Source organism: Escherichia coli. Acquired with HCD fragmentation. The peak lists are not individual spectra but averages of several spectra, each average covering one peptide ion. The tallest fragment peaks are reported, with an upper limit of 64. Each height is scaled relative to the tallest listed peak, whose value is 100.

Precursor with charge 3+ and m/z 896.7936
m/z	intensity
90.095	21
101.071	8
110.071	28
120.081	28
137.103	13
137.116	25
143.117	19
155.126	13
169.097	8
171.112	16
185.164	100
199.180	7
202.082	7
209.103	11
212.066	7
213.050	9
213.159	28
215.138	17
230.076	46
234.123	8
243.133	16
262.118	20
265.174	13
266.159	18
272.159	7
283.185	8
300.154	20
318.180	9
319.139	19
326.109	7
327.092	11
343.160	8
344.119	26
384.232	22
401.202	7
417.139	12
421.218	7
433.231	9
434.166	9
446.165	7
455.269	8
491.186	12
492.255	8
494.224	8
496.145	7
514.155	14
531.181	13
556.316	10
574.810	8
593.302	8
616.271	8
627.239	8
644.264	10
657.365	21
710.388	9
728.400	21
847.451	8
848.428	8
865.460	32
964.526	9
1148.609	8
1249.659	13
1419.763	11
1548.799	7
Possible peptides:
1) VINDNFGIIEGLM(cam)TTVH(cam)ATTATQK: doubtful, 30%
2) VINDNFGIIEGLM(cam)TTVHATTATQK(cam): doubtful, 10%
3) VINDNFGIIE(cam)GLM(cam)TTVHATTATQK: doubtful, 5%
4) VIND(cam)NFGIIEGLM(cam)TTVHATTATQK: doubtful, 5%
5) other: tentative, 50%
Annotation for the leading candidate:
  213.159 b2+
  1148.609 b21-NH3++
  185.164 a2+
  300.154 internal IEG
  318.180 internal FGI
  319.139 internal NFG
  343.160 internal IND
  344.119 internal NDN
  434.166 internal DNFG
  491.186 internal NDNF
  101.071 Imm-Q
  110.071 Imm-H
  120.081 Imm-F